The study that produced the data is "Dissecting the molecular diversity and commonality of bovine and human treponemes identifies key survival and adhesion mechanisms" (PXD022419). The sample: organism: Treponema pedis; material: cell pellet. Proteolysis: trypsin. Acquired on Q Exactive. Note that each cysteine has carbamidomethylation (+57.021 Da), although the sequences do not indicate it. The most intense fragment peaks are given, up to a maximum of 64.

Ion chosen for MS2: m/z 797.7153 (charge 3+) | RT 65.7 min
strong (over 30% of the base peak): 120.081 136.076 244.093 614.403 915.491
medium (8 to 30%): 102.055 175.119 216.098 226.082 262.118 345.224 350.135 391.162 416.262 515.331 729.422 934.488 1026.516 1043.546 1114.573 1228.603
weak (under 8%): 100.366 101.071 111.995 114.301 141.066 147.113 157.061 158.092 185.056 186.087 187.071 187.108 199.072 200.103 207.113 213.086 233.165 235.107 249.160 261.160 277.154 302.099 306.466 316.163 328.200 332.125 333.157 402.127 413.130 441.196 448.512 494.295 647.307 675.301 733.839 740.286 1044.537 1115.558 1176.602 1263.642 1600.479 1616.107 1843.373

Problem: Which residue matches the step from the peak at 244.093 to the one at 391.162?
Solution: It works out to 147.069, which fits phenylalanine (F) (residue mass 147.068).

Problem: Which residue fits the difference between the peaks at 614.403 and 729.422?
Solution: The residue matching the gap of 115.019 is aspartate (D), residue mass 115.027.

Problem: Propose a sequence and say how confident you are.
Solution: NEFYGEYLFNAQGEDVVAGIR (0.99)

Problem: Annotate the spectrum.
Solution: y1+ = 175.12; y3+ = 345.22; y4+ = 416.26; y5+ = 515.33; y6+ = 614.40; y7+ = 729.42; y9+ = 915.49; y10+ = 1043.55; y11+ = 1114.57; b2+ = 244.09; b3+ = 391.16; b6+ = 740.29; y1-NH3+ = 158.09; y3-NH3+ = 328.20; y10-NH3+ = 1026.52; b2-H2O+ = 226.08; a2+ = 216.10; int. NA = 186.09; int. GE = 187.07; int. AQ = 200.10; int. LF-CO = 233.17; int. YL-CO = 249.16; int. LF = 261.16; int. FN = 262.12; int. YL = 277.15; int. GED = 302.10; int. YGE-H2O = 332.13; int. FNA = 333.16; int. YGE = 350.14; Q immonium = 101.07; E immonium = 102.06; F immonium = 120.08; Y immonium = 136.08

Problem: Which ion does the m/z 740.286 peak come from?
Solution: mz=740.286; ion=b6+; description=the first 6 residues (NEFYGE), charge 1+

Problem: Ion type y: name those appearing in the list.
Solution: y1, y3, y4, y5, y6, y7, y9, y10 and y11.

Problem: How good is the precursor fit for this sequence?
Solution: Taking 797.7132 as the calculated m/z, the error equals +2.6 ppm.

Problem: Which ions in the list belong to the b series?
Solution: b2, b3 and b6.